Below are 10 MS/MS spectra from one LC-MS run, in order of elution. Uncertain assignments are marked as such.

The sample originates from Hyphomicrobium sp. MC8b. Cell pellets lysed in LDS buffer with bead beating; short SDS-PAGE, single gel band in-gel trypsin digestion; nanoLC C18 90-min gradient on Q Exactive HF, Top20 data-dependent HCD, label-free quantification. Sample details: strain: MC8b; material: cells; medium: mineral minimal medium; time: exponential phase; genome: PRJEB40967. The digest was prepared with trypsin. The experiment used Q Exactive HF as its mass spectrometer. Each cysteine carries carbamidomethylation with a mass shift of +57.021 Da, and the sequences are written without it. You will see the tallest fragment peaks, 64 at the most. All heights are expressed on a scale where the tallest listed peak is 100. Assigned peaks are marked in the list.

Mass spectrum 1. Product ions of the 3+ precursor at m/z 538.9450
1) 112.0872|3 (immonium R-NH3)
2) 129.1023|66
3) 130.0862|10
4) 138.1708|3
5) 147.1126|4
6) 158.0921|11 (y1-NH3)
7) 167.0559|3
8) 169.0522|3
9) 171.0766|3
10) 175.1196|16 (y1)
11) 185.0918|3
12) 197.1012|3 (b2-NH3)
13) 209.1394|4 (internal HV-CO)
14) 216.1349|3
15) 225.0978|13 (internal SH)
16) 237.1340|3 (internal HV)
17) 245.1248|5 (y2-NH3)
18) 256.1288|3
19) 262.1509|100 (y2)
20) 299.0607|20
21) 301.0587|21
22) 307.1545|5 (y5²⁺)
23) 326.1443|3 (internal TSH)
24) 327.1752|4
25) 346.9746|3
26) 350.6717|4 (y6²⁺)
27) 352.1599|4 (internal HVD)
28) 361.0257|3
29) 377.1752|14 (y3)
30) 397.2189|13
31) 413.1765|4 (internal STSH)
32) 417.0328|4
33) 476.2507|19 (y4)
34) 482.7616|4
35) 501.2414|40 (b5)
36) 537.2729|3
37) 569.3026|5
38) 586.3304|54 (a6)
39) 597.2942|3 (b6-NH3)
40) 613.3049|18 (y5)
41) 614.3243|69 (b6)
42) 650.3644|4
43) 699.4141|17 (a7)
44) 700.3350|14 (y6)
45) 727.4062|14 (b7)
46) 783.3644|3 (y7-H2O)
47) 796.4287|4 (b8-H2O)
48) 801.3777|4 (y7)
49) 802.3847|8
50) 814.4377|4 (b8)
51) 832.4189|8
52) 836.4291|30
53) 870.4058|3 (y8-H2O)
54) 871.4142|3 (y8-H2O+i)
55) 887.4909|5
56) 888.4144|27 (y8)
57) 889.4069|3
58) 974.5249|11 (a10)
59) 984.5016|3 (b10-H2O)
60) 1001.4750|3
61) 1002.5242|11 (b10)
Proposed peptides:
#1 RGE[Methyl]SGLISTSHVDSR [toss-up, 40%]
#2 R[Methyl]GESGLISTSHVDSR [long shot, 20%]
#3 R[Methyl]GESGIISTSHVDSR [long shot, 20%]
#4 other [long shot, 20%]

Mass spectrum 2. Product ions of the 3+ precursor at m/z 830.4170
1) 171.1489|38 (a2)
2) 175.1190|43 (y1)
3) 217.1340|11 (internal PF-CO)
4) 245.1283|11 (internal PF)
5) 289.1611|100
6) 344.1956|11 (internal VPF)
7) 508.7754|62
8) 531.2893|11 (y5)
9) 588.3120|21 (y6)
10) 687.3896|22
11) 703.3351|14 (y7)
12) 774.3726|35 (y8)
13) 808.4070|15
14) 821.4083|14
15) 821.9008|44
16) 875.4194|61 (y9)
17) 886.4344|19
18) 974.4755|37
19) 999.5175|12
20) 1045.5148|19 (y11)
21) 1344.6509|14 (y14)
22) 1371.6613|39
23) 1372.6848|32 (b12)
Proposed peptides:
#1 VVPFKPQNM[Oxidation]SNNAAVTADGGEIGR with an M+1 precursor [likely, 65%]
#2 VVP[Oxidation]FKPQNMSNNAAVTADGGEIGR with an M+1 precursor [long shot, 10%]
#3 VVPFKP[Oxidation]QNMSNNAAVTADGGEIGR with an M+1 precursor [long shot, 10%]
The peaks do not settle the modification site.

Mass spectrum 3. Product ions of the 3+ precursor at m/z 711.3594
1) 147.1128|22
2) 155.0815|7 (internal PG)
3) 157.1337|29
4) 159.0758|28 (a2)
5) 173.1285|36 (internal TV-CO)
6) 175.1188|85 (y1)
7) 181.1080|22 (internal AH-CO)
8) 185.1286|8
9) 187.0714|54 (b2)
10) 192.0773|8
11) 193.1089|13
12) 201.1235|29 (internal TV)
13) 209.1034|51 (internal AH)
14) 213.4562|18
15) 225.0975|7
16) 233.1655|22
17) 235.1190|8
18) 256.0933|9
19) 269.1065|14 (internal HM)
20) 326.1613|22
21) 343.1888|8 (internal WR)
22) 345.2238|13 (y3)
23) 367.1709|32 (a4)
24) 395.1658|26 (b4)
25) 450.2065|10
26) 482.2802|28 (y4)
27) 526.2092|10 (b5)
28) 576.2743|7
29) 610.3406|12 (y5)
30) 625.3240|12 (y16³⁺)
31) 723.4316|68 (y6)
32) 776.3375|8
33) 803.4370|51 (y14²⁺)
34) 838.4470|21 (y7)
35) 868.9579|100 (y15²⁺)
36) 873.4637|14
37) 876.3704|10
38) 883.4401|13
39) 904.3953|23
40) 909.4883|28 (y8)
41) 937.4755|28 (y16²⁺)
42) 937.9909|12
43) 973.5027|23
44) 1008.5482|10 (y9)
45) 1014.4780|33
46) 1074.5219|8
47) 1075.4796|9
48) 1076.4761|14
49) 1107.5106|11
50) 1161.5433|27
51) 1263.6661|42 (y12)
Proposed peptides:
#1 GEAHMWRPGTVADLQHAVR with an M+1 precursor [near certain, 99%]
Molecular formula: C92H143N31O26S | Bonds covered: 13 of 18

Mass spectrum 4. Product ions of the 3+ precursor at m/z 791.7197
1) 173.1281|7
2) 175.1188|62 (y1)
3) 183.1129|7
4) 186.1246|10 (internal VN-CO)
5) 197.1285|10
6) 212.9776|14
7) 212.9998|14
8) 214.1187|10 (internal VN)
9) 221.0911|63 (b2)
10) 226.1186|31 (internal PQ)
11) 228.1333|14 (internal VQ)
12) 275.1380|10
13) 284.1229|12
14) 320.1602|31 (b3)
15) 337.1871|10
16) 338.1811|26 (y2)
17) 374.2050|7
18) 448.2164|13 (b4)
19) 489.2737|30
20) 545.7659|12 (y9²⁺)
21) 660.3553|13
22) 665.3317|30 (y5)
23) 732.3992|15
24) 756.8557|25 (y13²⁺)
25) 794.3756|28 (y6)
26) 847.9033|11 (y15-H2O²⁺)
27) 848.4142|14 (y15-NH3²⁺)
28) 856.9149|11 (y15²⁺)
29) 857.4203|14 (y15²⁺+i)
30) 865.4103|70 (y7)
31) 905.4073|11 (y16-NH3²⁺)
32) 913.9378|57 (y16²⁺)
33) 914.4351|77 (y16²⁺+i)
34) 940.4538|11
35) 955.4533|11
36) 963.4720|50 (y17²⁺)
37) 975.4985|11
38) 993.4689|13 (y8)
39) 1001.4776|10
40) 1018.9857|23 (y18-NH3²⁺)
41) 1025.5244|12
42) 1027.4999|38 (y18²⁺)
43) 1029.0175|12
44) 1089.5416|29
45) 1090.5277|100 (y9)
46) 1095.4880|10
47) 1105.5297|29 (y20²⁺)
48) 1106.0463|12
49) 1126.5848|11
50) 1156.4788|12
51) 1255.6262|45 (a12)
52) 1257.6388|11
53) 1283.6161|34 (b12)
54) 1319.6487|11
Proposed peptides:
#1 YGVQVNSLGLTEPQAENNVYR with a sodium ion in place of a proton (+21.982 Da) (unlocalised) [very likely, 90%]

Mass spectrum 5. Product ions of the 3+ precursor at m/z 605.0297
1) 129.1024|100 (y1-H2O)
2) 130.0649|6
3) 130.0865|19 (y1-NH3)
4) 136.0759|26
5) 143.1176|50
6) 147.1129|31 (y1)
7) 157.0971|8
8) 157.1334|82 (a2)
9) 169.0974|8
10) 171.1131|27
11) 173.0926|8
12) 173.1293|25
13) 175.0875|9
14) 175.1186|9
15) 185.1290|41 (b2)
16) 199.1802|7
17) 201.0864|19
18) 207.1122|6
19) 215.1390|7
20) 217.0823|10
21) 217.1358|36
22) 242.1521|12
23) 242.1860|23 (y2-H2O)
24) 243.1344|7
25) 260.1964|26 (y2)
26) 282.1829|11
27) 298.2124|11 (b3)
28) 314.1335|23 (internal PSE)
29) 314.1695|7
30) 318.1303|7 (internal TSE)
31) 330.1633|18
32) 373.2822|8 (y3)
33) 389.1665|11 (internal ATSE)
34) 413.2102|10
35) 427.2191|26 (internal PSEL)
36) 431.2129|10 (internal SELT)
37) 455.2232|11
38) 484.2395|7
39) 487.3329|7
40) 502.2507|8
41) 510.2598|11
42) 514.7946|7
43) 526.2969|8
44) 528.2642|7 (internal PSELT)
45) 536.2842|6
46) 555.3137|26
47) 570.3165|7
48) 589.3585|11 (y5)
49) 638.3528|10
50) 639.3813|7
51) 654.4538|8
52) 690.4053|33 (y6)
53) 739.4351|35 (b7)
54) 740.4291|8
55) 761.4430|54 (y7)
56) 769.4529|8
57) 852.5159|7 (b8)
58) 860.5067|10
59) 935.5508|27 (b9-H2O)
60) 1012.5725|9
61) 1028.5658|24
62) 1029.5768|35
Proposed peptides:
#1 AILKPSELTPATSELLK with an M+2 precursor [very likely, 90%]
Molecular formula: C82H143N19O26 | Bonds covered: 10 of 16

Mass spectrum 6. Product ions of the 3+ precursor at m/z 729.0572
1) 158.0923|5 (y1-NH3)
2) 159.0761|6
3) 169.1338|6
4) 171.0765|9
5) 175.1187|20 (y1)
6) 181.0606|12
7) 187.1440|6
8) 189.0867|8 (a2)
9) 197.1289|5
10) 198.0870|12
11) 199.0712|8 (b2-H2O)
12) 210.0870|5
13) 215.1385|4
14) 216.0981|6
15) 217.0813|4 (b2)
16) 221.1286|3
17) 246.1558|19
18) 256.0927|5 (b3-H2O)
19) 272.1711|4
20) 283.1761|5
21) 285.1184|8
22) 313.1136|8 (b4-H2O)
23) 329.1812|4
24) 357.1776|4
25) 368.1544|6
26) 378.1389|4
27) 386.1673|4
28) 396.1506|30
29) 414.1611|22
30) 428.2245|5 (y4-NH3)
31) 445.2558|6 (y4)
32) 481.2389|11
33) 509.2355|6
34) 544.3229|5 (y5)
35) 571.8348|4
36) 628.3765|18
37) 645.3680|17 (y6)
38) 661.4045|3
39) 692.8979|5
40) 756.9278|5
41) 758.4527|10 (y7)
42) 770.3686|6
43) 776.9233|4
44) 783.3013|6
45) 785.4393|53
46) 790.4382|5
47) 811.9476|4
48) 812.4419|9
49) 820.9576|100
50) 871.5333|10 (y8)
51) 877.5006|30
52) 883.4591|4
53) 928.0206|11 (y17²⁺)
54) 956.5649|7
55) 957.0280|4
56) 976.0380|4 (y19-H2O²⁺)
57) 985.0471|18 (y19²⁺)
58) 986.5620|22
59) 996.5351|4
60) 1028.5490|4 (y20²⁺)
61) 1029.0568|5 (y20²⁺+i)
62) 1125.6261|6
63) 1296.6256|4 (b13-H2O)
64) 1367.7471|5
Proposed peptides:
#1 ESGGHVAGQAIRELITVNGVR, carrying a sodium ion in place of a proton (+21.982 Da) at an undetermined site [toss-up, 40%]
#2 other [toss-up, 60%]

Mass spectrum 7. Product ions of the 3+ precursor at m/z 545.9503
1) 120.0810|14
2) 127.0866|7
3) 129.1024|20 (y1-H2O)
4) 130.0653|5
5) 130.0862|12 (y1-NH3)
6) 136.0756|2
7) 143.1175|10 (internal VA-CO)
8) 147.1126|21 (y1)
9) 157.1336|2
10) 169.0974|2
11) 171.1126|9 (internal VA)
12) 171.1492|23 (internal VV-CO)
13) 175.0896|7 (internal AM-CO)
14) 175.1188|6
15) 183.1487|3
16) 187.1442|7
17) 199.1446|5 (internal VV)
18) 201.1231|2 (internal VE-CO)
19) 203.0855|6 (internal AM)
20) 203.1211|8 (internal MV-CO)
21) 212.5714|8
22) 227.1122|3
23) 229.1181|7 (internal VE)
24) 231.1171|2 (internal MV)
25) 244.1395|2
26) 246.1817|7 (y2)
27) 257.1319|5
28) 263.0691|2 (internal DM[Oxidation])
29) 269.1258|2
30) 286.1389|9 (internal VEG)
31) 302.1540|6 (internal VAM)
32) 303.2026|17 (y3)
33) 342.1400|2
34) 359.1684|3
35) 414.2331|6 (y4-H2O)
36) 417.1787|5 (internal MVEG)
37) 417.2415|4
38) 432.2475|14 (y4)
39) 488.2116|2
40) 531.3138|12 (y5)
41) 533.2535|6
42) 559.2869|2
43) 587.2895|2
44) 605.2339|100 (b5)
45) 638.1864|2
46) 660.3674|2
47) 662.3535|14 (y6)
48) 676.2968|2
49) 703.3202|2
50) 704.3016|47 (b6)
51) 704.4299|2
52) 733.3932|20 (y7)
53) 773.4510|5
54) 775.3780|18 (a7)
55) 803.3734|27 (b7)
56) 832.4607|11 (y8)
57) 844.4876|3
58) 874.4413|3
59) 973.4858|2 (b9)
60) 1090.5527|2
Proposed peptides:
#1 ARDM[Oxidation]DVVVAMVEGVK with an M+1 precursor [near certain, 99%]
Molecular formula: C68H119N19O23S2 | Bonds covered: 10 of 14

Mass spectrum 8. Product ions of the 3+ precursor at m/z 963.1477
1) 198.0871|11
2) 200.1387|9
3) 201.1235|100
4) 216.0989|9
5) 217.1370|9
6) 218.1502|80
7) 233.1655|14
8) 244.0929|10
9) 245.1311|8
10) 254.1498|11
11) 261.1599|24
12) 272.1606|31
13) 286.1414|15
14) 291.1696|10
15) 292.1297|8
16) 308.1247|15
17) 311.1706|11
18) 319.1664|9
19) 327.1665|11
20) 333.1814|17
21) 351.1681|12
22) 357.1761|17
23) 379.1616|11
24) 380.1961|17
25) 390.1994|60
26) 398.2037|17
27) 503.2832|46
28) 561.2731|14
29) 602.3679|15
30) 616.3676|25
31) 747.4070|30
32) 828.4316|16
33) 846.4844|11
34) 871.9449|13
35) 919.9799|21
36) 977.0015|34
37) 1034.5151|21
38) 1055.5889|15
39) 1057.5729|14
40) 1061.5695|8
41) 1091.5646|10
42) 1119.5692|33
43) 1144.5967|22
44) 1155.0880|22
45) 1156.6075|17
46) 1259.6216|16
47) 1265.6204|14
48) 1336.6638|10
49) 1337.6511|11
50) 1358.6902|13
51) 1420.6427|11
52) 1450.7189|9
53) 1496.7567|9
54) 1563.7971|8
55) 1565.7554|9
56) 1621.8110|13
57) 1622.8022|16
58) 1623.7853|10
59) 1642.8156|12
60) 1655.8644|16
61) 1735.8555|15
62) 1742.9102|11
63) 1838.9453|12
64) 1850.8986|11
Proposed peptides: no peptide assigned

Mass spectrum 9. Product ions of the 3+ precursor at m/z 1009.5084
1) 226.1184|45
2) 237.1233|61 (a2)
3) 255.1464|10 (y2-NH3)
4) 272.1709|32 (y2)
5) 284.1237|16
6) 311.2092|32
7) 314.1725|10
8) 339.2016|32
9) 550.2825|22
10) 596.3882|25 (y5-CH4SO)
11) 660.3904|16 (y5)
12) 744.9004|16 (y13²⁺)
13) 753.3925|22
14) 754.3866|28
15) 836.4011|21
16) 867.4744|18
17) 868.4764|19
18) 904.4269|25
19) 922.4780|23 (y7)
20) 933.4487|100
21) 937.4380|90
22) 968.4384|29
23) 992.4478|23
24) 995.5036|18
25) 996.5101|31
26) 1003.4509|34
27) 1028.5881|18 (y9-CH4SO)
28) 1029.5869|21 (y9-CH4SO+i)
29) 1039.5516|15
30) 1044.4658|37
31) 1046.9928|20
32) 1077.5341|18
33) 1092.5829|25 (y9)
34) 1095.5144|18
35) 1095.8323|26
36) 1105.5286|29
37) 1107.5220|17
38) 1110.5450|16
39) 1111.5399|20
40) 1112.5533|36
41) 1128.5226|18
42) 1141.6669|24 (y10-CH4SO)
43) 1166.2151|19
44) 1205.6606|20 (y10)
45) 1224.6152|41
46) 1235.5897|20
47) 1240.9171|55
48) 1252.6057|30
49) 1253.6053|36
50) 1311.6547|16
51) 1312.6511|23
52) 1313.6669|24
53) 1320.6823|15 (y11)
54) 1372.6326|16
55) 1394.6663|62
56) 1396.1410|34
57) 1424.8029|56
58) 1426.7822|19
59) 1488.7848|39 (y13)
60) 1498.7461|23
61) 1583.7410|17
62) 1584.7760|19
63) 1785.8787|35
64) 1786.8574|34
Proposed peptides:
#1 TYGDGVSALEALTEEPADLGIFDIKM[Oxidation]PR with an M+2 precursor [very likely, 90%]
Molecular formula: C133H210N32O46S | Bonds covered: 7 of 27

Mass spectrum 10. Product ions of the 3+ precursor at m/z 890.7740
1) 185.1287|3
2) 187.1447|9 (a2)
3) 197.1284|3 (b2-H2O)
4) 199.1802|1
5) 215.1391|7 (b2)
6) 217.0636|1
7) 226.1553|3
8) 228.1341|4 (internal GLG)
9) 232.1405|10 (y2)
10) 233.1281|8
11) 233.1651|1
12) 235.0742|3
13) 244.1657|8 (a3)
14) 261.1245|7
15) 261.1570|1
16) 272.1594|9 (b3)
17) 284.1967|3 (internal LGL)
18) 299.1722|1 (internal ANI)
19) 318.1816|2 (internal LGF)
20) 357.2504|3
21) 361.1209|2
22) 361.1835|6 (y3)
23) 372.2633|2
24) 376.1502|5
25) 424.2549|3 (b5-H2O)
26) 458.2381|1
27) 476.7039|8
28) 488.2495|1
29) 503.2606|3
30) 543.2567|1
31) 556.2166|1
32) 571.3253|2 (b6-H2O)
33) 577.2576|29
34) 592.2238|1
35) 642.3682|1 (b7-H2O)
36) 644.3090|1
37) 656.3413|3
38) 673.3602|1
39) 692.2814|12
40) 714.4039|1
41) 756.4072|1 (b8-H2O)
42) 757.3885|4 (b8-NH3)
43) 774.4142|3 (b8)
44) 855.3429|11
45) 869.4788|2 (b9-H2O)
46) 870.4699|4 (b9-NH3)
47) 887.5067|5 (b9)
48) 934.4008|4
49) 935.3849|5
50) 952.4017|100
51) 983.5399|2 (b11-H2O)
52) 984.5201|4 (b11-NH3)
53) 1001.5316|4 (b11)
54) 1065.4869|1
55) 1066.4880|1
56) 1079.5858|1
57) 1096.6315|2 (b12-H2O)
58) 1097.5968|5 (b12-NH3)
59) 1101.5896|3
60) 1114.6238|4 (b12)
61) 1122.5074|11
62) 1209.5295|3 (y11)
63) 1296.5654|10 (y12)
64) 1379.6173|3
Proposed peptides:
#1 TLGLGFANIGGLLM[Oxidation]SEGIP[Oxidation]YDSAEGR [long shot, 35%]
#2 other [likely, 65%]